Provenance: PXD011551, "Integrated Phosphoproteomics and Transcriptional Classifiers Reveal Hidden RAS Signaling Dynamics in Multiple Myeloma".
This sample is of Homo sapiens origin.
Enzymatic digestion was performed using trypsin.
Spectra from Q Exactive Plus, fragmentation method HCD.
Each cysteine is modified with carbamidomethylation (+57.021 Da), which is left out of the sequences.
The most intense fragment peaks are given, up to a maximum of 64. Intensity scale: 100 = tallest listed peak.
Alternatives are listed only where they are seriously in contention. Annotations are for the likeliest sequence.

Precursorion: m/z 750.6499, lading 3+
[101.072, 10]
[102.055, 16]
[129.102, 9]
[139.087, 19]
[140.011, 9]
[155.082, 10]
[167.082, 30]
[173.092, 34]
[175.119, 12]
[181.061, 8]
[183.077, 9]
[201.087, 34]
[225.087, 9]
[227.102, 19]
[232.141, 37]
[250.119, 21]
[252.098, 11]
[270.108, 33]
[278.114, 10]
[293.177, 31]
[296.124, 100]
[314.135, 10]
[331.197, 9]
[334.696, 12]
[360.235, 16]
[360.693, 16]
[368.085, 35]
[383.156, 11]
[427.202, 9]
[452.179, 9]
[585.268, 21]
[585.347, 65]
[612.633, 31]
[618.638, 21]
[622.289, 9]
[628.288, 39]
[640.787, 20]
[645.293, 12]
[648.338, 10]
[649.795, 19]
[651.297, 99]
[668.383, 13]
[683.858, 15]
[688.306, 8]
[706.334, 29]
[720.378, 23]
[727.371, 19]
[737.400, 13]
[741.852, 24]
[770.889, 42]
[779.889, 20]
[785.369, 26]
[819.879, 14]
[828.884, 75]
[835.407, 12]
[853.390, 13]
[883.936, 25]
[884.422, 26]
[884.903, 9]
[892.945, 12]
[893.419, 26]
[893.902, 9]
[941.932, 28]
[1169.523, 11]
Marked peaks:
- 101.072: immonium Q
- 102.055: immonium E
- 173.092: a2
- 175.119: y1
- 183.077: b2-H2O
- 201.087: b2
- 227.102: int PE
- 232.141: y2
- 270.108: b3-H3PO4
- 293.177: y5++
- 296.124: int PES-H2O
- 314.135: int PES
- 334.696: y6-H3PO4++
- 360.235: y3
- 368.085: b3
- 427.202: y7++
- 585.268: y10++
- 585.347: y5
- 628.288: y17+++
- 640.787: y11-H2O++
- 649.795: y11++
- 668.383: y6-H3PO4
- 706.334: y12++
- 741.852: y13++
- 779.889: y15-H3PO4++
- 785.369: y14++
- 819.879: y15-H2O++
- 828.884: y15++
- 853.390: y7
- 892.945: y17-H3PO4++
- 941.932: y17++
- 1169.523: y10
Rank 1: AES(ph)PESSAIESTQST(ph)PQKGR
Posterior probability: 0.95
Mods: phosphorylation on S3 and phosphorylation on T15 | Chemical formula: C84H142N26O42P2 | Precursor error: +1.3 ppm | Cleavages seen: 13 of 19 | Organism: Homo sapiens | Neutral mass: 2248.928 Da